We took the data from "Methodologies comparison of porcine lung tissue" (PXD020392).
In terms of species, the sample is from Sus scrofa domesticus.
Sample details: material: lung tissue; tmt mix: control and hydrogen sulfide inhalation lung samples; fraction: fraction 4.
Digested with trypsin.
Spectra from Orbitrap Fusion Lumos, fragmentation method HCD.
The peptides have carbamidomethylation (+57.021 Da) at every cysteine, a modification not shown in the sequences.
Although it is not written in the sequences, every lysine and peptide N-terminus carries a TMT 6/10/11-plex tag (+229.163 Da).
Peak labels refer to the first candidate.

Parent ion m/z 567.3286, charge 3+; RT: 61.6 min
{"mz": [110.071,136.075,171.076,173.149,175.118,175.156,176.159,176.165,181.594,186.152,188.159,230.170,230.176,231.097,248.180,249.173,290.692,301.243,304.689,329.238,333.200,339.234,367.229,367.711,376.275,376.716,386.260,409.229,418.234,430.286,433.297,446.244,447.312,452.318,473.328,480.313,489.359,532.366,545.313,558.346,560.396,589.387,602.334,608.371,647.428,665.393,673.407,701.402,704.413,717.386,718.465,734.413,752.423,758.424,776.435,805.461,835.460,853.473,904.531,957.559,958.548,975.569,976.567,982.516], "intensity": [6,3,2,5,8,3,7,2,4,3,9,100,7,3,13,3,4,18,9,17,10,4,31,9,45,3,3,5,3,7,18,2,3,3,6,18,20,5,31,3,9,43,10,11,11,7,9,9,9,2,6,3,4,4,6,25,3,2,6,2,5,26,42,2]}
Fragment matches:
y1 +K	376.28
y2 +I	489.36
y3 +A	560.40
y4 +S	647.43
y5 +A	718.47
b1 +H	367.23
b2 +I	480.31
b3 +Q	608.37
b3++	304.69
b4 +G	665.39
b4++	333.20
b5 +S	752.42
b5++	376.72
b6 +T	853.47
b7 +E	982.52
b5-H2O	734.41
b5-H2O++	367.71
b6-H2O	835.46
b6-H2O++	418.23
a1	339.23
a2	452.32
immonium H	110.07
whole tag	230.17
Potential peptides:
- HIQGSTEASAIK (very strong, 99%)
Theoretical neutral mass: 1698.9670 Da; Backbone bonds with an ion: 11 of 11; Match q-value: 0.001; Measured neutral mass: 1698.964 Da; Cleavage: one end was not made by the enzyme; Order not shown by the fragments: none